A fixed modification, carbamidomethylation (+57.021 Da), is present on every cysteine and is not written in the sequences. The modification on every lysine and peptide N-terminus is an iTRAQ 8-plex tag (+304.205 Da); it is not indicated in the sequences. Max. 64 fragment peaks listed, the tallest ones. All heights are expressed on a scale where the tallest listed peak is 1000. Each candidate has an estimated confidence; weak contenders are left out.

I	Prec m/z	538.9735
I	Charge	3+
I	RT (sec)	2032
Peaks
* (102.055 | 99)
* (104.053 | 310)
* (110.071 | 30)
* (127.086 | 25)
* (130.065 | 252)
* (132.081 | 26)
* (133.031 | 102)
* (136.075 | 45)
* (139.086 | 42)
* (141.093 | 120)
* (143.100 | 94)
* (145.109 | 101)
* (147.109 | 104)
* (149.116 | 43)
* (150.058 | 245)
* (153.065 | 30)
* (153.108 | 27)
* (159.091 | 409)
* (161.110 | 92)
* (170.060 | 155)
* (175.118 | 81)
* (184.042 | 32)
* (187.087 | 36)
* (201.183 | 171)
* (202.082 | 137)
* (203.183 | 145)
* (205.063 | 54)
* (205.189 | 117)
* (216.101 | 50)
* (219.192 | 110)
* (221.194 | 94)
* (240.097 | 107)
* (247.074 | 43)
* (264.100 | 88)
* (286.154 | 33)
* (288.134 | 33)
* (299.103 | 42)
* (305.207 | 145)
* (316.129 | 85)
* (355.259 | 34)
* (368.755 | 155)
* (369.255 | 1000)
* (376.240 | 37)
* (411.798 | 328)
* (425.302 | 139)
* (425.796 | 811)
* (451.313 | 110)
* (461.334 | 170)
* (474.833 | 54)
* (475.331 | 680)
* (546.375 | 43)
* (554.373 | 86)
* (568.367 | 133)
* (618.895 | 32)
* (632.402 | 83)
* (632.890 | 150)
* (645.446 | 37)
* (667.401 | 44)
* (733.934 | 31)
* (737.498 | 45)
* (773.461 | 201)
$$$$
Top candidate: KIVWESNM (confidence 99%)
Molecular formula: C59[13C]14H119N17[15N]2O19S
Calculated mass: 1613.9061 Da
Mass error: -4.6 ppm
Explained intensity: 52%
Bonds covered: 7 of 7
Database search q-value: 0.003
Precursor neutral mass: 1613.899 Da
Residues whose order the peaks leave open: none
Annotated peaks:
- b(1)²⁺, 369.255
- b(2)²⁺, 425.796
- b(3)²⁺, 475.331
- Imm-W, 159.091
- Imm-M, 104.053
- y(1), 150.058
- b(5)²⁺, 632.890
- whole tag, 305.207
- int. SN, 202.082
- b(4)²⁺, 568.367
- Imm-E, 102.055
- y(2), 264.100
- b(1), 737.498
- b(6)-H2O²⁺, 667.401
- y(2)-NH3, 247.074

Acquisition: The proteins underwent trypsin digestion. Acquisition was done on Q Exactive.